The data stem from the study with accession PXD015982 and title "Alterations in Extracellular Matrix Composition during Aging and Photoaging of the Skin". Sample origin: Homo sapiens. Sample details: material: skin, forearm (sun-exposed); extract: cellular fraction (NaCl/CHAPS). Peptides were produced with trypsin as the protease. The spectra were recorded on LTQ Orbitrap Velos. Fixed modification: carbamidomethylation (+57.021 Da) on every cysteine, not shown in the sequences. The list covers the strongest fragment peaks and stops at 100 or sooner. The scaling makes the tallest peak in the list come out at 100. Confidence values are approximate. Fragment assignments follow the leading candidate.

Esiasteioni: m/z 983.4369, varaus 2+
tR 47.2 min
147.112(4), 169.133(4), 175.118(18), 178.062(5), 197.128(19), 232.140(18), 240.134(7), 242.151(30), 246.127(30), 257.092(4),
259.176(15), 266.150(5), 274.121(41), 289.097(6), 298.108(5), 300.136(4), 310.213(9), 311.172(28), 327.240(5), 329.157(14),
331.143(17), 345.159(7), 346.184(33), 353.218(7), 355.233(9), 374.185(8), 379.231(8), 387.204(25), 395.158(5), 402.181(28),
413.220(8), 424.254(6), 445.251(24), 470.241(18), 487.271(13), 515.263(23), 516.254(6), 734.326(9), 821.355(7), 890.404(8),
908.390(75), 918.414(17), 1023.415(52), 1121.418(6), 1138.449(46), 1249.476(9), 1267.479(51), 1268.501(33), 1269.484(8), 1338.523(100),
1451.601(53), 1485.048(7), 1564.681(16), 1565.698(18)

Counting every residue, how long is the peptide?
Length: 18 residues.

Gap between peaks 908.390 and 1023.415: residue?
Observed difference: 115.025. Matching residue: aspartate (D). Residue mass: 115.027.

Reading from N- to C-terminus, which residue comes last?
Arginine (R)

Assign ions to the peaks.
[(175.118, "y1 +R"), (232.140, "y2 +G"), (346.184, "y3 +N"), (445.251, "y4 +V"), (734.326, "y6 +CE"), (821.355, "y7 +S"), (908.390, "y8 +S"), (1023.415, "y9 +D"), (1138.449, "y10 +D"), (1267.479, "y11 +E"), (1338.523, "y12 +A"), (1451.601, "y13 +L"), (1564.681, "y14 +L"), (242.151, "b3 +GAL"), (402.181, "b4 +C"), (515.263, "b5 +L"), (329.157, "y3-NH3"), (1121.418, "y10-NH3"), (1249.476, "y11-H2O"), (374.185, "a4"), (487.271, "a5"), (246.127, "internal LC-CO"), (274.121, "internal LC"), (345.159, "internal ALC"), (387.204, "internal LCL")]

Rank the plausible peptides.
GALCLLAEDDSSCEVNGR
Certainty: 99%
Lower-ranked matches: none found

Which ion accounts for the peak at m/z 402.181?
m/z 402.181, ion b4, the first 4 residues (GALC), charge 1+.

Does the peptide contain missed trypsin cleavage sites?
Zero.

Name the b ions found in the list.
b3, b4 and b5.